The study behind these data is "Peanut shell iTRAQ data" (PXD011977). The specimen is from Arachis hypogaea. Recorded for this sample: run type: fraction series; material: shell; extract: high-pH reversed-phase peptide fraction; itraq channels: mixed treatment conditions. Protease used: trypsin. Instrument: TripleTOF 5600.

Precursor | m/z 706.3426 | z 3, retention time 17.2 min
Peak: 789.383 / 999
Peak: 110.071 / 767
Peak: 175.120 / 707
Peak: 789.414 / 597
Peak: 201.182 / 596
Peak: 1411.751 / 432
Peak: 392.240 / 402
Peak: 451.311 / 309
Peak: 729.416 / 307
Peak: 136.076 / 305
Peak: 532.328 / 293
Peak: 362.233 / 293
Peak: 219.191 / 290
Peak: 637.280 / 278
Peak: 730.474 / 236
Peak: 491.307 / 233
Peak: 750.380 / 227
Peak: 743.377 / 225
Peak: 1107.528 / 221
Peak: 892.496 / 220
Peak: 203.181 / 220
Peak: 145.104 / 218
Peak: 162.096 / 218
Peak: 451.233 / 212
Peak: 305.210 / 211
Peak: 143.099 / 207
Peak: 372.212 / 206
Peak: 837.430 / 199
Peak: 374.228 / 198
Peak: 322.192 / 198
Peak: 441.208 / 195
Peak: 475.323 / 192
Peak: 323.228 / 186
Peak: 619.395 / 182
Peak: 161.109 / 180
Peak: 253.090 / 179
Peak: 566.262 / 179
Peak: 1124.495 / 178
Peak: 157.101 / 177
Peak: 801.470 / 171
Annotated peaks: 110.071 is immonium H, 136.076 is immonium Y, 175.120 is y1, 305.210 is whole tag, 322.192 is internal IAH, 362.233 is b1, 441.208 is y4-NH3, 475.323 is b2, 532.328 is b3, 729.416 is b5-CH4SO, 789.383 is y7, 892.496 is b6
Peptide: (itraq8)-GLGM(ox)NVIAHDPYAPADR
P(correct): 90%
Modifications: an iTRAQ 8-plex tag on the N-terminus and oxidation on M4
Molecular formula: C85[13C]7H145N26[15N]O28S
Mass error: -29.2 ppm
Bonds covered: 6 of 16
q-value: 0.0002
Order taken from the database: M4-V6, I7-D10, P11-D16